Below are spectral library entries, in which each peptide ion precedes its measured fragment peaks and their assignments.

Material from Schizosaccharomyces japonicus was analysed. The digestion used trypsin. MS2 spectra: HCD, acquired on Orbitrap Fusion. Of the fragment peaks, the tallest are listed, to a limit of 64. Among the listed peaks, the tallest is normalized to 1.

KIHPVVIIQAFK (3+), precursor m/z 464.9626
100.35 | 0.13
100.36 | 0.17
114.60 | 0.11
132.04 | 0.13
132.05 | 0.19
140.17 | 0.15
158.82 | 0.13
163.83 | 0.12
169.13 | 0.22
173.46 | 0.58
173.48 | 1.00
181.88 | 0.13
185.16 | 0.17
197.94 | 0.14
209.83 | 0.14
213.16 | 0.14
222.44 | 0.14
265.68 | 0.40
274.19 | 0.29
279.14 | 0.18
325.59 | 0.15
361.24 | 0.18 "b3-H2O"
365.22 | 0.21 "y3"
379.25 | 0.43 "b3"
381.31 | 0.16
476.25 | 0.26 "y4-NH3"
493.28 | 0.34 "y4"
500.36 | 0.32
558.34 | 0.31 "b5-NH3"
575.37 | 0.22 "b5"
589.35 | 0.19
606.36 | 0.82 "y5"
657.42 | 0.30
674.44 | 0.28 "b6"
717.37 | 0.23
719.45 | 0.52 "y6"
728.47 | 0.37
815.51 | 0.29
818.51 | 0.45 "y7"
1156.24 | 0.19
Probability correct: 0.99

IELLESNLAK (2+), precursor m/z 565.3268
100.46 | 0.05
104.55 | 0.05
111.73 | 0.06
117.89 | 0.05
131.60 | 0.06
132.18 | 0.06
133.09 | 0.10
136.07 | 0.06
173.47 | 0.88
181.65 | 0.06
199.18 | 0.09
209.28 | 0.08
215.14 | 0.31 "a2"
232.95 | 0.08
243.13 | 0.60 "b2"
260.27 | 0.09
263.14 | 0.10
356.22 | 0.12 "b3"
485.90 | 0.08
532.31 | 0.19 "y5"
628.93 | 0.09
661.35 | 0.53 "y6"
682.31 | 0.09
774.44 | 0.47 "y7"
799.34 | 0.08
887.52 | 1.00 "y8"
1002.05 | 0.11
1016.56 | 0.27 "y9"
Probability correct: 0.99

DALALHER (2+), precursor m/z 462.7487
102.63 | 0.06
102.66 | 0.04
102.90 | 0.03
108.11 | 0.04
128.47 | 0.05
130.09 | 0.06
146.34 | 0.05
147.11 | 0.12
159.08 | 0.10 "a2"
173.46 | 0.25
173.48 | 0.44
175.12 | 0.08 "y1"
185.05 | 0.21
187.07 | 0.16 "b2"
203.02 | 0.06
203.06 | 0.63
229.88 | 0.06
262.13 | 0.07
299.04 | 0.24
300.15 | 0.24 "b3"
313.18 | 0.10 "y5^2+"
317.05 | 0.92
335.06 | 0.32
341.02 | 0.15
342.02 | 0.11
349.19 | 0.23
359.03 | 0.55
369.72 | 0.26 "y6^2+"
371.19 | 0.14 "b4"
429.09 | 0.26
441.22 | 0.32 "y3"
444.23 | 0.20
445.22 | 0.08
466.35 | 0.07
554.31 | 0.40 "y4"
593.76 | 0.11
625.34 | 1.00 "y5"
658.22 | 0.09
674.38 | 0.07
679.43 | 0.37
738.43 | 0.24 "y6"
739.44 | 0.14
750.49 | 0.11
778.49 | 0.19
825.34 | 0.28
Probability correct: 0.98